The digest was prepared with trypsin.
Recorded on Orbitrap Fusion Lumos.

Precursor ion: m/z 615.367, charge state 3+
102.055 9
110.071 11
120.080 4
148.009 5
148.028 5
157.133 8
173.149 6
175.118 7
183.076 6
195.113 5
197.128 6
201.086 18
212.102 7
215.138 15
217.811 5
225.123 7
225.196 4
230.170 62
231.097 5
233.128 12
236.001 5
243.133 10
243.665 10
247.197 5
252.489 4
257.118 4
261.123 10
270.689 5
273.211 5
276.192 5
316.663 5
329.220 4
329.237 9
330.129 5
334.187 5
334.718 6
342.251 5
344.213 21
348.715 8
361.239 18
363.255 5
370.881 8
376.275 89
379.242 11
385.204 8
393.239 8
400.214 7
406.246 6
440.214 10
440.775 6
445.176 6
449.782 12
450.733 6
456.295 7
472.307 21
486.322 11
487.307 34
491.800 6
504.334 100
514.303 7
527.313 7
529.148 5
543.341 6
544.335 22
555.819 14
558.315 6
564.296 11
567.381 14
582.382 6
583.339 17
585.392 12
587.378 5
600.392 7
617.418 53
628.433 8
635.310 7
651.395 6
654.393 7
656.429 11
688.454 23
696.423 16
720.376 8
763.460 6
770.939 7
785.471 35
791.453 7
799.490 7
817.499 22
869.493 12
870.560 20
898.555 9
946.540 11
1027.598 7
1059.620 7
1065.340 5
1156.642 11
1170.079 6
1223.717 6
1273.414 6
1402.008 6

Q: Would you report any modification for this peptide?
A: Yes: a TMT 6/10/11-plex tag on K2 and a TMT 6/10/11-plex tag on K12.

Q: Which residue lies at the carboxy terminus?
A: It is lysine (K).

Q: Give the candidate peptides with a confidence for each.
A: NK(tmt)LAELEEALQK(tmt)
Confidence: almost certain

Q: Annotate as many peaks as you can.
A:
376.275,y1 +K(tmt)
504.334,y2 +Q
617.418,y3 +L
688.454,y4 +A
817.499,y5 +E
946.540,y6 +E
1059.620,y7 +L
472.307,b2 +NK(tmt)
585.392,b3 +L
656.429,b4 +A
785.471,b5 +E
393.239,b5(2+)
898.555,b6 +L
449.782,b6(2+)
1027.598,b7 +E
514.303,b7(2+)
1156.642,b8 +E
486.322,y2-18
487.307,y2-17
600.392,y3-17
799.490,y5-18
567.381,b3-18
440.775,b6-18(2+)
628.433,a4
870.560,a6
183.076,AE-18 internal
201.086,AE internal
215.138,EL-28 internal
225.123,EL-18 internal
243.133,EL internal
330.129,EEA internal
102.055,Imm-E
230.170,intact tag